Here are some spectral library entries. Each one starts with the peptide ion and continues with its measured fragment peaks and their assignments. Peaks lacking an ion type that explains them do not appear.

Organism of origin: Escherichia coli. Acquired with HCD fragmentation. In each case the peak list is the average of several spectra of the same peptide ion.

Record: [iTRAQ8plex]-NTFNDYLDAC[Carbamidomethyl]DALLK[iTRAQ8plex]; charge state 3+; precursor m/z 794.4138
#1 picco 133.044: 13 Imm-C(cam)
#2 picco 136.076: 100 Imm-Y
#3 picco 305.210: 25 whole tag
#4 picco 347.103: 18 internal DAC[Carbamidomethyl]
#5 picco 419.254: 11 b1
#6 picco 451.318: 76 y1
#7 picco 520.305: 10 b2
#8 picco 564.402: 33 y2
#9 picco 667.368: 9 b3
#10 picco 677.485: 12 y3
#11 picco 748.526: 7 y4
#12 picco 781.413: 7 b4
#13 picco 896.441: 34 b5
#14 picco 1059.507: 25 b6
#15 picco 1172.581: 8 b7
#16 picco 1287.597: 8 b8
#17 picco 1358.636: 8 b9
Confidence in the match: 99%